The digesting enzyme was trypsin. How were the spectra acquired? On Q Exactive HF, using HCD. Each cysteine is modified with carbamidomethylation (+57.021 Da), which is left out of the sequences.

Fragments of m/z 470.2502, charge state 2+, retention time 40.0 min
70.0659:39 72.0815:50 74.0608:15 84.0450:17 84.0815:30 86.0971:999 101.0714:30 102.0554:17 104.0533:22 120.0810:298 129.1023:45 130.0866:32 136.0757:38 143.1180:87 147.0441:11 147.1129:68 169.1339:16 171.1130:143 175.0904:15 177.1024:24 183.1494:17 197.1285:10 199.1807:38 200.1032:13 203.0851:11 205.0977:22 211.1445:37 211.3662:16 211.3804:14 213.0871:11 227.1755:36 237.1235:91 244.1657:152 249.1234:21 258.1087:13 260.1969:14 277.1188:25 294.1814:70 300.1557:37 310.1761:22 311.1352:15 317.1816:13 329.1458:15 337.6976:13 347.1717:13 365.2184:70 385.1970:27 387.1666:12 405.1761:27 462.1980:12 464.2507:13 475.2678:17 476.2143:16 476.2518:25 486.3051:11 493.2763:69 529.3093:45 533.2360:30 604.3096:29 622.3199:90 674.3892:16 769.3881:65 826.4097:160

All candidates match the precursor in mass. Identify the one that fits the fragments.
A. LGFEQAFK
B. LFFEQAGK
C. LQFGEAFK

The peptide is LGFEQAFK (A). Ion types: b and y; matched: 9 for A, 2 for B and 4 for C.

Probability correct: 0.99
Matched peaks: immonium E-H2O = 84.0450; immonium K-NH3 = 84.0815; immonium L/I = 86.0971; immonium Q = 101.0714; immonium E = 102.0554; immonium F = 120.0810; y1-H2O = 129.1023; y1-NH3 = 130.0866; a2 = 143.1180; y1 = 147.1129; b2 = 171.1130; int. GF-CO = 177.1024; int. QA = 200.1032; int. GF = 205.0977; int. FE-CO = 249.1234; int. EQ = 258.1087; int. FE = 277.1188; y2 = 294.1814; int. EQA-H2O = 311.1352; int. EQA = 329.1458; int. QAF = 347.1717; y3 = 365.2184; y6++ = 385.1970; int. FEQ-H2O = 387.1666; int. FEQ = 405.1761; int. GFEQ = 462.1980; y4-H2O = 475.2678; int. FEQA = 476.2143; y4-NH3 = 476.2518; y4 = 493.2763; y5-H2O = 604.3096; y5 = 622.3199; y6 = 769.3881; y7 = 826.4097